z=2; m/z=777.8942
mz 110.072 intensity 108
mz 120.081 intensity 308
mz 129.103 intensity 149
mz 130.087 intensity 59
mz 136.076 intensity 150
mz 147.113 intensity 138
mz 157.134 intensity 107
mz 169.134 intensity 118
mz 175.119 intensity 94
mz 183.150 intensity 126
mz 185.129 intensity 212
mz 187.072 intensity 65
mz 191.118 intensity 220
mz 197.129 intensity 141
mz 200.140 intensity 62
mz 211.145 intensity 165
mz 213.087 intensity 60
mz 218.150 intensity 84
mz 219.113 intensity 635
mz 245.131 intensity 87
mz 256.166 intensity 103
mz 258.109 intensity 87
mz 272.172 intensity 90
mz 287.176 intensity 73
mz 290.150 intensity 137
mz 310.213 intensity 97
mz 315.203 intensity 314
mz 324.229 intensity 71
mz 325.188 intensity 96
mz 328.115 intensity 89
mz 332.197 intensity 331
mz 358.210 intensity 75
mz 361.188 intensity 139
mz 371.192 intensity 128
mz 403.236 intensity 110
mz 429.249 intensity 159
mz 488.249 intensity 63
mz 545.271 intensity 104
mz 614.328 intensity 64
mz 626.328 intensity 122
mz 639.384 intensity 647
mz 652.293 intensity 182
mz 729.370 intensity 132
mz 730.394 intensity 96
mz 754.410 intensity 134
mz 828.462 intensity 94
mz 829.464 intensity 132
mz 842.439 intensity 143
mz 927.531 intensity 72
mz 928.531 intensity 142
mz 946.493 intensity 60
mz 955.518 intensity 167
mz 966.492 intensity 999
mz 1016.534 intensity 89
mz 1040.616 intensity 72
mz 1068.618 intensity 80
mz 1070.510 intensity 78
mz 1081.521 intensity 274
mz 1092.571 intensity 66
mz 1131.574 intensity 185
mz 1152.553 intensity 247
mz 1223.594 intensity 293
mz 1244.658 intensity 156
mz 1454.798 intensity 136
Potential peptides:
1. FAIAADPDDPLNPAK (confidence 99%)
PTMs: none
Elemental formula: C70H107N17O23
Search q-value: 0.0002
Order taken from the database: F1-A2, P7-D8, P10-L11
Fragment annotation:
mz 110.072 intensity 108 unknown
mz 120.081 intensity 308 immonium F
mz 129.103 intensity 149 y1-H2O
mz 130.087 intensity 59 y1-NH3
mz 136.076 intensity 150 unknown
mz 147.113 intensity 138 y1
mz 157.134 intensity 107 int. AI-CO
mz 169.134 intensity 118 unknown
mz 175.119 intensity 94 unknown
mz 183.150 intensity 126 int. PL-CO
mz 185.129 intensity 212 int. AI
mz 187.072 intensity 65 int. AD
mz 191.118 intensity 220 a2
mz 197.129 intensity 141 unknown
mz 200.140 intensity 62 y2-H2O
mz 211.145 intensity 165 int. PL
mz 213.087 intensity 60 int. DP
mz 218.150 intensity 84 y2
mz 219.113 intensity 635 b2
mz 245.131 intensity 87 unknown
mz 256.166 intensity 103 int. AIA
mz 258.109 intensity 87 int. AAD
mz 272.172 intensity 90 unknown
mz 287.176 intensity 73 unknown
mz 290.150 intensity 137 unknown
mz 310.213 intensity 97 unknown
mz 315.203 intensity 314 y3
mz 324.229 intensity 71 unknown
mz 325.188 intensity 96 int. PLN
mz 328.115 intensity 89 int. DPD
mz 332.197 intensity 331 b3
mz 358.210 intensity 75 unknown
mz 361.188 intensity 139 unknown
mz 371.192 intensity 128 int. IAAD
mz 403.236 intensity 110 b4
mz 429.249 intensity 159 y4
mz 488.249 intensity 63 unknown
mz 545.271 intensity 104 unknown
mz 614.328 intensity 64 unknown
mz 626.328 intensity 122 unknown
mz 639.384 intensity 647 y6
mz 652.293 intensity 182 int. PDDPLN
mz 729.370 intensity 132 unknown
mz 730.394 intensity 96 unknown
mz 754.410 intensity 134 y7
mz 828.462 intensity 94 unknown
mz 829.464 intensity 132 unknown
mz 842.439 intensity 143 unknown
mz 927.531 intensity 72 unknown
mz 928.531 intensity 142 unknown
mz 946.493 intensity 60 unknown
mz 955.518 intensity 167 unknown
mz 966.492 intensity 999 y9
mz 1016.534 intensity 89 unknown
mz 1040.616 intensity 72 unknown
mz 1068.618 intensity 80 unknown
mz 1070.510 intensity 78 unknown
mz 1081.521 intensity 274 y10
mz 1092.571 intensity 66 unknown
mz 1131.574 intensity 185 unknown
mz 1152.553 intensity 247 y11
mz 1223.594 intensity 293 y12
mz 1244.658 intensity 156 unknown
mz 1454.798 intensity 136 unknown

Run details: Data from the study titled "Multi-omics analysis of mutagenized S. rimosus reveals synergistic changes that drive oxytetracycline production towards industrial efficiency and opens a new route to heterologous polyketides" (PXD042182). In terms of species, the sample is from Streptomyces rimosus subsp. rimosus. Recorded for this sample: material: cells. The proteins had been digested by trypsin. These spectra were measured on Q Exactive HF. These are deconvoluted peaks, so an ion of higher charge, the precursor included, can appear at its 1+ m/z.